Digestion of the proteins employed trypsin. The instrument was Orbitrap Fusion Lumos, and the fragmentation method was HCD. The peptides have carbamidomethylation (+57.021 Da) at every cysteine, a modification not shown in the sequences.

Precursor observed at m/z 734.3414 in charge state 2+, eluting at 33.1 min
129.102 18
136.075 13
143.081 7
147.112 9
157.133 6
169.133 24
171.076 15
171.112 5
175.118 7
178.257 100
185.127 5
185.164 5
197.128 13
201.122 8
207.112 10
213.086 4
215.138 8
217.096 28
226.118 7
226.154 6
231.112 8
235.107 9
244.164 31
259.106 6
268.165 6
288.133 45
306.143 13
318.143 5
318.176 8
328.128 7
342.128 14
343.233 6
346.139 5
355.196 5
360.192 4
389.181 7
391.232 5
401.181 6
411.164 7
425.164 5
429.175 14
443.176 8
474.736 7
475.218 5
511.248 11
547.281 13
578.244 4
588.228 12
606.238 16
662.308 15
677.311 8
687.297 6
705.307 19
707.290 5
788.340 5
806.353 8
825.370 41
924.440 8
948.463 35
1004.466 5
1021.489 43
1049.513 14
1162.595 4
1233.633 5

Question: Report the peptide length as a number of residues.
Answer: Length: 13 residues.

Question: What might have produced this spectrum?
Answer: (-17.03)-QFSTPVYDTQGNK (confident)

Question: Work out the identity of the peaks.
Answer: y1 = 147.112, y3 = 318.176, y5 = 547.281, y6 = 662.308, y7 = 825.370, y8 = 924.440, y9 = 1021.489, y9^2 = 511.248, b2 = 259.106, b3 = 346.139, y1-H2O = 129.102, y9-NH3 = 1004.466, b3-H2O = 328.128, b4-H2O = 429.175, a2 = 231.112, a3 = 318.143, int. PVY = 360.192, int. PVYD = 475.218, imm(Y) = 136.075

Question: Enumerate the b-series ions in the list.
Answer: b2 and b3.

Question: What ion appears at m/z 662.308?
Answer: Assignment for m/z 662.308: y6, i.e. the last 6 residues (DTQGNK), charge 1+.